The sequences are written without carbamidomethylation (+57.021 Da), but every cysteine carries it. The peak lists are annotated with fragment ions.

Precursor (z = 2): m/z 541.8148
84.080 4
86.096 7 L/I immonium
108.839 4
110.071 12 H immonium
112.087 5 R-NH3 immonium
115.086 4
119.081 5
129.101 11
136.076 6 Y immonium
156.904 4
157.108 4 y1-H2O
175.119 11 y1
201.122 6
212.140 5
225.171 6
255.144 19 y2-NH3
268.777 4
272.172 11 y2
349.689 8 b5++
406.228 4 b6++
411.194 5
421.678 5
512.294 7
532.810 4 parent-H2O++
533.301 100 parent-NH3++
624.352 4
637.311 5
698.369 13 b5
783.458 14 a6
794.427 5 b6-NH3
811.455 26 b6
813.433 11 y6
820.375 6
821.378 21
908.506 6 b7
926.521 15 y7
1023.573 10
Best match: RIYQHLPR - 99%
Theoretical neutral mass: 1081.6145 Da | Explained intensity: 71% | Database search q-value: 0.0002 | Protein: Transmembrane protein (TGME49_305270, S8GG18) | Stretches of unproven order: Y3-H5

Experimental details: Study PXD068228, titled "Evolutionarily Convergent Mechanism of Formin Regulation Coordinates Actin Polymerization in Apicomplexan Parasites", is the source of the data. The material is from Toxoplasma gondii ME49. Protease: trypsin. Acquisition instrument: Orbitrap Eclipse.